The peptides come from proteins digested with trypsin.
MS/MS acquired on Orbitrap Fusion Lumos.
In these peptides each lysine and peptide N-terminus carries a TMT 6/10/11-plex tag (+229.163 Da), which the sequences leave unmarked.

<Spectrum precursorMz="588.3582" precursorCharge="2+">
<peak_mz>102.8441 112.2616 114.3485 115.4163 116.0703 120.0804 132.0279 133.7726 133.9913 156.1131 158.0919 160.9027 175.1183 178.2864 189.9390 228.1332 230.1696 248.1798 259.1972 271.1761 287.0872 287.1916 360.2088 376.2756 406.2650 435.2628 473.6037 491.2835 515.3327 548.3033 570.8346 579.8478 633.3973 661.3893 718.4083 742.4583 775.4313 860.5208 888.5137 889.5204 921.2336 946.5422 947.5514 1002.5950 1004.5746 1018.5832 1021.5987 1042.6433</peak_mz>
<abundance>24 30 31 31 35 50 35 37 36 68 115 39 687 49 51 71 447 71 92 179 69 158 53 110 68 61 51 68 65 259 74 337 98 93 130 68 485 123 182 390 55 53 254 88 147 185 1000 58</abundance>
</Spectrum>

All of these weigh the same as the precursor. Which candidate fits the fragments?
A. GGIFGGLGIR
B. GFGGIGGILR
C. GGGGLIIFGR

Selected: B, GFGGIGGILR.

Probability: 0.99
Ions assigned:
175.1183,y1
775.4313,b7
230.1696,intact tag
889.5204,y9
579.8478,precursor-17^2+
548.3033,b4
888.5137,b8
271.1761,y2-17
287.1916,b1
718.4083,b6
860.5208,a8
158.0919,y1-17
661.3893,b5
259.1972,a1
228.1332,int GGI
491.2835,b3
406.2650,a2
742.4583,y8
515.3327,y5
120.0804,F immonium